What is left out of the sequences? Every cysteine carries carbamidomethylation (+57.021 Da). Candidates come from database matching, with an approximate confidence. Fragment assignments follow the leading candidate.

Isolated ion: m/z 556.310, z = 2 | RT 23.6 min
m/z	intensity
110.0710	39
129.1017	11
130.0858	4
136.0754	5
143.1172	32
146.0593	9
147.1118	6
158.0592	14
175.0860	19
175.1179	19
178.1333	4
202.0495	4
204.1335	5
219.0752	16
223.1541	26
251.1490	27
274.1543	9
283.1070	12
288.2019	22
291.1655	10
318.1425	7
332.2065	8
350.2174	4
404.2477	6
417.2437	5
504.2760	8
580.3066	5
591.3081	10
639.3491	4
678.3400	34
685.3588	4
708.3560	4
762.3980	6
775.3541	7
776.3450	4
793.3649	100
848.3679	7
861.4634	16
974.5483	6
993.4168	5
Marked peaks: 147.1118 [y1], 204.1335 [y2], 291.1655 [y3], 404.2477 [y4], 762.3980 [y7], 861.4634 [y8], 974.5483 [y9], 251.1490 [b2], 350.2174 [b3], 580.3066 [b5], 129.1017 [y1-H2O], 130.0858 [y1-NH3], 332.2065 [b3-H2O], 223.1541 [a2], 110.0710 [Imm-H]
Hits: {"HLVTEQLSGK": "secure"}
Theoretical neutral mass: 1110.6033 Da
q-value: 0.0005
Measured neutral mass: 1110.605 Da

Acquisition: enzyme=trypsin. Instrument for these spectra: Q Exactive HF-X.